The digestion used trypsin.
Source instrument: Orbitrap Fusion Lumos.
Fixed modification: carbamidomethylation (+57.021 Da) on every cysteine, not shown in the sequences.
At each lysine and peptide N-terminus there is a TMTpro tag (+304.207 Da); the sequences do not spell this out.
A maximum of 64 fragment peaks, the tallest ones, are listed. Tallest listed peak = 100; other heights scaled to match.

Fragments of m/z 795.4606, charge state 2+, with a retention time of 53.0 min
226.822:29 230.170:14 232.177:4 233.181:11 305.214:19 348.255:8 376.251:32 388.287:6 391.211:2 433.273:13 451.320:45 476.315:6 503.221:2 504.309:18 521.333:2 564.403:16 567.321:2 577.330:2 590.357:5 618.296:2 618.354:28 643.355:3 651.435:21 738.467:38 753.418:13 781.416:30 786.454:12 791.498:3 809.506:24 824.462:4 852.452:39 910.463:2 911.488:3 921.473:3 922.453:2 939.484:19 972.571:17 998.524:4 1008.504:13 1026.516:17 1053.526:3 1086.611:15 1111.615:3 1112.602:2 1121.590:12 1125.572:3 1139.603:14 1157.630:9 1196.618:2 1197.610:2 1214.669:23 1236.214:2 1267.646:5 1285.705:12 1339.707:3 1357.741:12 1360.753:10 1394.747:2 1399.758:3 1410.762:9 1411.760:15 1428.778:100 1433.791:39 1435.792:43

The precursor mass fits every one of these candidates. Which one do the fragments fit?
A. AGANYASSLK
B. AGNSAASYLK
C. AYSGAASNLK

A: AGANYASSLK. Matched b and y ions per candidate: 17 for A, 8 for B and 6 for C.

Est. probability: 0.99
What each peak is:
451.320 → y1 +K
564.403 → y2 +L
651.435 → y3 +S
738.467 → y4 +S
809.506 → y5 +A
972.571 → y6 +Y
1086.611 → y7 +N
1214.669 → y9 +GA
376.251 → b1 +A
433.273 → b2 +G
504.309 → b3 +A
618.354 → b4 +N
781.416 → b5 +Y
852.452 → b6 +A
939.484 → b7 +S
1026.516 → b8 +S
1139.603 → b9 +L
791.498 → y5-H2O
921.473 → b7-H2O
922.453 → b7-NH3
1008.504 → b8-H2O
1121.590 → b9-H2O
348.255 → a1
476.315 → a3
590.357 → a4
753.418 → a5
824.462 → a6
911.488 → a7
998.524 → a8
786.454 → p-H2O(2+)
305.214 → whole tag